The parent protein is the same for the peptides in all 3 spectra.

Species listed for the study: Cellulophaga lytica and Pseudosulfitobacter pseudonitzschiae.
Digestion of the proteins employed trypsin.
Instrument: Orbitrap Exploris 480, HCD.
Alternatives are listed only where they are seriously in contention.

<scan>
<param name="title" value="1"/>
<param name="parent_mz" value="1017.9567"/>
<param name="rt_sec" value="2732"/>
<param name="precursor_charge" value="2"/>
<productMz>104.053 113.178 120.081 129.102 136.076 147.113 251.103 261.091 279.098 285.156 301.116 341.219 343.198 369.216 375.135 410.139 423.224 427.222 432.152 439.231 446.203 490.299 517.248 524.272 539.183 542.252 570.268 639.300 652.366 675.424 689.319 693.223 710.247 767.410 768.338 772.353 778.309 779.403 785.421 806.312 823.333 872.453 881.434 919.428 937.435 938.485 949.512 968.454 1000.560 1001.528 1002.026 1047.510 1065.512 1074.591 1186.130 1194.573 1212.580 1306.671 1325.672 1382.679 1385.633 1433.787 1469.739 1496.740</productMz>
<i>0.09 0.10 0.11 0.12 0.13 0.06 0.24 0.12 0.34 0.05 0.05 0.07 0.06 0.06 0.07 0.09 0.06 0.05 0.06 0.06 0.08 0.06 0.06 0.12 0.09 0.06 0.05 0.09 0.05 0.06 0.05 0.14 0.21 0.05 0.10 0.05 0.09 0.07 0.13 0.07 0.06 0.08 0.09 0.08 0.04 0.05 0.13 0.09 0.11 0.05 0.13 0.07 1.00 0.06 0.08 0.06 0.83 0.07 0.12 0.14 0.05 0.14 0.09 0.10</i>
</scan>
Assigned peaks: y1+ 147.113; y3+ 423.224; y4+ 524.272; y5+ 639.300; y6+ 768.338; y7+ 881.434; y8+ 968.454; y9+ 1065.512; y10+ 1212.580; y11+ 1325.672; y12+ 1382.679; y13+ 1496.740; b2+ 279.098; b3+ 410.139; b4+ 539.183; b6+ 710.247; b7+ 823.333; y1-H2O+ 129.102; y9-H2O+ 1047.510; y10-H2O+ 1194.573; b2-H2O+ 261.091; b6-NH3+ 693.223; b7-NH3+ 806.312; a2+ 251.103; internal-NGI 285.156; internal-ENG 301.116; internal-MEN 375.135; internal-PSLE 427.222; Imm-M 104.053; Imm-F 120.081; Imm-Y 136.076
First choice: DYMENGIFPSLEDTFEK [confident]

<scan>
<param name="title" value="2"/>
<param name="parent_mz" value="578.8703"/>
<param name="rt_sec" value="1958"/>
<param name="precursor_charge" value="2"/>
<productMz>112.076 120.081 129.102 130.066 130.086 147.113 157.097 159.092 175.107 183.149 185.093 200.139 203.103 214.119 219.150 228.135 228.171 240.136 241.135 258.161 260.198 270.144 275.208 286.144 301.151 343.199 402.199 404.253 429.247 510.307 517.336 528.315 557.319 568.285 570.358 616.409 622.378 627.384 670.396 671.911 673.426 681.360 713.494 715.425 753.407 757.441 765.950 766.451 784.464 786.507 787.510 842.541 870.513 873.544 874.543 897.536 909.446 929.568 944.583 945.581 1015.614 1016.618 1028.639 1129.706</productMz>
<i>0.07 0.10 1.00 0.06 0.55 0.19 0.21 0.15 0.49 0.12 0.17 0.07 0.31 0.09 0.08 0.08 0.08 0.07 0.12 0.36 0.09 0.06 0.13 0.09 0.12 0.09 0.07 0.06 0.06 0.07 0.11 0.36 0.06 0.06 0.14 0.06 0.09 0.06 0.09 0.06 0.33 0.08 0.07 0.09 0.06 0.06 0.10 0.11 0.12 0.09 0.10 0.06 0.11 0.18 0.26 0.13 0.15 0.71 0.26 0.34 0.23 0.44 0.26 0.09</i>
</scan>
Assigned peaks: y1+ 147.113; y2+ 260.198; y6+ 713.494; y7+ 842.541; y8+ 929.568; y9+ 1028.639; b2+ 228.171; b7+ 784.464; b8+ 897.536; y1-H2O+ 129.102; y1-NH3+ 130.086; b7-H2O+ 766.451; precursor-NH3++ 570.358
First choice: KVSEILNLLK [confident]
Likely co-fragmented peptide: TTTSVNLAASLGVLEKK [z=3] - b2+ 203.103; y2+ 275.208; y3+ 404.253; y4+ 517.336; y5+ 616.409; y6+ 673.426; y7+ 786.507; y8+ 873.544; y9+ 944.583; y10+ 1015.614

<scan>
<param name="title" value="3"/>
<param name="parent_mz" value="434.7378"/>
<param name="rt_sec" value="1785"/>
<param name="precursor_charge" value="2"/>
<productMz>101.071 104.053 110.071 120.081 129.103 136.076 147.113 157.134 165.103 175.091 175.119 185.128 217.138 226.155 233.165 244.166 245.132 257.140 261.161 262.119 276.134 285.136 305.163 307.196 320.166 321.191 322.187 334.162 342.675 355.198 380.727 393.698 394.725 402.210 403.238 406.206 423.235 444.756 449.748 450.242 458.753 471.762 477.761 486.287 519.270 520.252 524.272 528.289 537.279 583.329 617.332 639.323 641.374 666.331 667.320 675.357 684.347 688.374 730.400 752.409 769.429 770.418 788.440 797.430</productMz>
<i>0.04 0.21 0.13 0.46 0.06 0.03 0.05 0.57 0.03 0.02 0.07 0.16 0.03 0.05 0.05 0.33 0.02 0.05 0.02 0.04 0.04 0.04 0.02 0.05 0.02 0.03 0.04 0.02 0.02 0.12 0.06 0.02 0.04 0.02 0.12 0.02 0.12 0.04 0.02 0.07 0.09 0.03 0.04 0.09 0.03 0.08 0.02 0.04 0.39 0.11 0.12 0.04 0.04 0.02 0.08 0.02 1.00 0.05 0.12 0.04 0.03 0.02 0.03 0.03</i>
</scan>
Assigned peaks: y1+ 175.119; y2+ 322.187; y3+ 423.235; y4+ 537.279; y5+ 684.347; y5++ 342.675; y6+ 797.430; b2+ 185.128; y2-NH3+ 305.163; y3-NH3+ 406.206; y4-H2O+ 519.270; y4-NH3+ 520.252; y5-H2O+ 666.331; y5-NH3+ 667.320; y5-NH3++ 334.162; a2+ 157.134; internal-LF-CO 233.165; internal-LF 261.161; internal-FN 262.119; Imm-F 120.081
First choice: ALFNTFR [confident]

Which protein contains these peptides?
NAD-dependent epimerase/dehydratase (Celly_2635, F0R9V7, Cellulophaga lytica).

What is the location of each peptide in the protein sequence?
KVSEILNLLK (212-221), DYMENGIFPSLEDTFEK (226-242), ALFNTFR (243-249).

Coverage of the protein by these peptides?
34/378 residues (9%).